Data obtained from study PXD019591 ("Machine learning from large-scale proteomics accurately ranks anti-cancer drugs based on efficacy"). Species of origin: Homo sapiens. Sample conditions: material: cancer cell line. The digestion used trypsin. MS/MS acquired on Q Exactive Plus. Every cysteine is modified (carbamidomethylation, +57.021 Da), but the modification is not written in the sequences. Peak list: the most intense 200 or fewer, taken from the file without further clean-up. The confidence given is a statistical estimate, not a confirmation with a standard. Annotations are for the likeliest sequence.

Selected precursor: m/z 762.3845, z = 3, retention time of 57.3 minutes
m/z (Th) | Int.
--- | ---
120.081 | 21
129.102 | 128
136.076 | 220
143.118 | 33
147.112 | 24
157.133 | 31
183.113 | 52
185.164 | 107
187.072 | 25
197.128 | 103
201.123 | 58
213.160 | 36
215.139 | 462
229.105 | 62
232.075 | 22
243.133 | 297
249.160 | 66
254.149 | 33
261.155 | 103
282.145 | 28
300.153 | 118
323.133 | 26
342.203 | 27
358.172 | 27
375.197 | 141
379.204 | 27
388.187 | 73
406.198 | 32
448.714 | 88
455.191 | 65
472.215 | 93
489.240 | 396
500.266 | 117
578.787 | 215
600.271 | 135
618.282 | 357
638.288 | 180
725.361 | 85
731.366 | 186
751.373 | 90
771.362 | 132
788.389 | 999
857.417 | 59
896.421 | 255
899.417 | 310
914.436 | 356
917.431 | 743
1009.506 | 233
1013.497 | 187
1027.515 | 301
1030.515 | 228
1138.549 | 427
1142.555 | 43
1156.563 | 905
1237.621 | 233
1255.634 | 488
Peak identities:
| m/z | ion |
|---|---|
| 147.112 | y1 |
| 261.155 | y2 |
| 375.197 | y3 |
| 489.240 | y4 |
| 618.282 | y5 |
| 731.366 | y6 |
| 788.389 | y7 |
| 917.431 | y8 |
| 1030.515 | y9 |
| 243.133 | b2 |
| 406.198 | b3 |
| 857.417 | b7 |
| 914.436 | b8 |
| 1027.515 | b9 |
| 1156.563 | b10 |
| 578.787 | b10²⁺ |
| 1255.634 | b11 |
| 129.102 | y1-H2O |
| 358.172 | y3-NH3 |
| 472.215 | y4-NH3 |
| 600.271 | y5-H2O |
| 771.362 | y7-NH3 |
| 899.417 | y8-H2O |
| 1013.497 | y9-NH3 |
| 388.187 | b3-H2O |
| 725.361 | b6-H2O |
| 896.421 | b8-H2O |
| 448.714 | b8-H2O²⁺ |
| 1009.506 | b9-H2O |
| 1138.549 | b10-H2O |
| 1237.621 | b11-H2O |
| 215.139 | a2 |
| 183.113 | int LS-H2O |
| 185.164 | int VI-CO |
| 187.072 | int EG |
| 201.123 | int LS |
| 213.160 | int VI |
| 282.145 | int GIE-H2O |
| 300.153 | int GIE |
| 342.203 | int IEV |
| 136.076 | Imm-Y |
Candidate: ELYLSHNGIEVIEGLENNNK
Reliability: 99%
PTMs: none
Theoretical neutral mass: 2284.1335 Da
Explained intensity: 91%
Bonds covered: 15 of 19
Source protein: Protein phosphatase 1 regulatory subunit 7 (PPP1R7, Q15435)
Species: Homo sapiens
Measured neutral mass: 2284.132 Da
Order not shown by the fragments: E1-L2, L4-N7